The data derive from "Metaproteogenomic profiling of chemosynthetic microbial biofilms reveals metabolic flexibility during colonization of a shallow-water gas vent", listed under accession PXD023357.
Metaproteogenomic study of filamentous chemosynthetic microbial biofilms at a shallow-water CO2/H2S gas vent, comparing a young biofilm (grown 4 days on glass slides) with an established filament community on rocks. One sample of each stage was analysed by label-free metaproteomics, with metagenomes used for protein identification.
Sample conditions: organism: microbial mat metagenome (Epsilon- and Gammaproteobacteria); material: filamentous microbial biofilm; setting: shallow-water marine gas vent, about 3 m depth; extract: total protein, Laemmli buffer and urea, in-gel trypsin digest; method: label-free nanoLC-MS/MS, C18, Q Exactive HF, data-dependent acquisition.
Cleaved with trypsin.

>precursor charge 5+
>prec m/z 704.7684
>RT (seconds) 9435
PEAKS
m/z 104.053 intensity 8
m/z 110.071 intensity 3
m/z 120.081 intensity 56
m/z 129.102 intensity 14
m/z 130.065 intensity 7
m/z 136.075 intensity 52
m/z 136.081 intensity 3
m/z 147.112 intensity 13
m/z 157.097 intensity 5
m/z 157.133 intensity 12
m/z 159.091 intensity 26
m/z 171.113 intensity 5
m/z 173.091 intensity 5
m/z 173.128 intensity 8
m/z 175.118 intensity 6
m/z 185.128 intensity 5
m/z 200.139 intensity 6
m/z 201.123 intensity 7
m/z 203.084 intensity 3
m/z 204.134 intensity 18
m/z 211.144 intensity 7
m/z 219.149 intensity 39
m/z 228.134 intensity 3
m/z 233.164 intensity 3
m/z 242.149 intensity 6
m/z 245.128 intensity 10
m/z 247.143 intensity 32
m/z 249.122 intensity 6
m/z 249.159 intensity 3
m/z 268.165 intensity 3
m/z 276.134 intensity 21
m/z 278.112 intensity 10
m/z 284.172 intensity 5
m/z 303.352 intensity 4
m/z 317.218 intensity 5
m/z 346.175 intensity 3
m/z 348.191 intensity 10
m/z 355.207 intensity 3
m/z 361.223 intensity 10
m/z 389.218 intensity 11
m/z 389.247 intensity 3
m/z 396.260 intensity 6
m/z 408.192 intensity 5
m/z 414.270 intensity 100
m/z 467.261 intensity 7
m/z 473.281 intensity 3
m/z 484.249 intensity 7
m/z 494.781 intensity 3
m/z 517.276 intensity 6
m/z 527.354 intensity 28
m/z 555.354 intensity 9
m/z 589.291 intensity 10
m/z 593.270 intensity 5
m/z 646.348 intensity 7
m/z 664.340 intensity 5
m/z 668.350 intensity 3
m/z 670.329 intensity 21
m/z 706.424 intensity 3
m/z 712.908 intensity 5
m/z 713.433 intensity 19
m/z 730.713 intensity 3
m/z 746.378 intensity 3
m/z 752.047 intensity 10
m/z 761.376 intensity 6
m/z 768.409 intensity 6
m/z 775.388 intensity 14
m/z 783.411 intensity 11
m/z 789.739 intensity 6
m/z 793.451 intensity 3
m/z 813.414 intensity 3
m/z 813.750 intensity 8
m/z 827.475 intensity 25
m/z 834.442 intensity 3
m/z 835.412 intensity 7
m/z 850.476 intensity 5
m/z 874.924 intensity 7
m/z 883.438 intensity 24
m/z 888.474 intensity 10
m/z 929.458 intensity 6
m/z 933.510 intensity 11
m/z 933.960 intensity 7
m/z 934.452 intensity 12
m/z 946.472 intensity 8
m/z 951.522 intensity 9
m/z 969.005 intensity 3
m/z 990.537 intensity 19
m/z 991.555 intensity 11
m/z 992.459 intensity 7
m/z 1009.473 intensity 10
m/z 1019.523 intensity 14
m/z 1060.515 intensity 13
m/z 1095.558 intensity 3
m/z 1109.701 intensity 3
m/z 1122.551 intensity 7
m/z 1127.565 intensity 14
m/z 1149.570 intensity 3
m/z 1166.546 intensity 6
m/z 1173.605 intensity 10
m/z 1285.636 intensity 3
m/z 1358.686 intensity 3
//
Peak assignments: 104.053: imm(M), 110.071: imm(H), 129.102: a2, 147.112: y1, 157.097: b2, 389.247: y3, 467.261: b10-H2O 2+, 646.348: y5, 668.350: b14-H2O 2+, 706.424: b7, 752.047: y19 3+, 761.376: y6, 789.739: y20 3+, 793.451: b8, 813.414: y21 3+, 813.750: y21 3+ isotope, 850.476: b9, 933.510: b10-H2O, 951.522: b10, 969.005: y16 2+, 1019.523: y17 2+, 1127.565: y19 2+
Best hit: VGVLHSLSGTMAISETTLKDTMLM[Oxidation]LIDEQNKK - 65% or VGVLHSLSGTMAISETTLKDTM[Oxidation]LMLIDEQNKK - 25%